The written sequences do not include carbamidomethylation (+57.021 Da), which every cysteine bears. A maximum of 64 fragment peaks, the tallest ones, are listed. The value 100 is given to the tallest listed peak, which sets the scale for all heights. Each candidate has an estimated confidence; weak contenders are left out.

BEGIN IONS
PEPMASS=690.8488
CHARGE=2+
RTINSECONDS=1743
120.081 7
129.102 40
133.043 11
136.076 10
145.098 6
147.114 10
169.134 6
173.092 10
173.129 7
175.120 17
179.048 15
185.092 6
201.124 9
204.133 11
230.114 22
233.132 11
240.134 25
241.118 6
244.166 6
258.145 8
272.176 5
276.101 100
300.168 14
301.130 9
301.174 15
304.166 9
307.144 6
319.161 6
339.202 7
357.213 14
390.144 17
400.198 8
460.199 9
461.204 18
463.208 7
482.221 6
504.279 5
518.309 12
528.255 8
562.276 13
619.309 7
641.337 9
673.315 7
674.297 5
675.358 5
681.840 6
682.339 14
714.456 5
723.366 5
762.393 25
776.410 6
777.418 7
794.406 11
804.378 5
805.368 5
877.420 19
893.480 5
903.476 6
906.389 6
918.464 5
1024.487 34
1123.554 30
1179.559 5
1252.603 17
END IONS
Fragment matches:
1024.487	y8
1123.554	y9
240.134	b2-H2O
762.393	y6
877.420	y7
175.120	y1
1252.603	y10
682.339	precursor-NH3^2
357.213	b3
562.276	y4
133.043	immonium C(cam)
258.145	b2
463.208	y3
619.309	b5
120.081	immonium F
339.202	b3-H2O
681.840	precursor-H2O^2
241.118	b2-NH3
504.279	b4
675.358	y5
Potential peptides:
1. KEVFDSIVQCR [99%]
PTMs: only the fixed ones; Precursor error: -2.7 ppm; Explained intensity: 36%; Cleavages seen: 9 of 10; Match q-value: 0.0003; From protein: Calcium-transporting ATPase (PSYICH_LOCUS15424, A0A9P0DBF1); Residues: 604-614; Species: Psylliodes chrysocephalus; Observed mass: 1379.683 Da

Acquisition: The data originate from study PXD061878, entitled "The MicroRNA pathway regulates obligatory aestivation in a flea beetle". The biological material was derived from Psylliodes chrysocephalus. The peptides come from proteins digested with trypsin. Data were collected with HCD fragmentation on Q Exactive.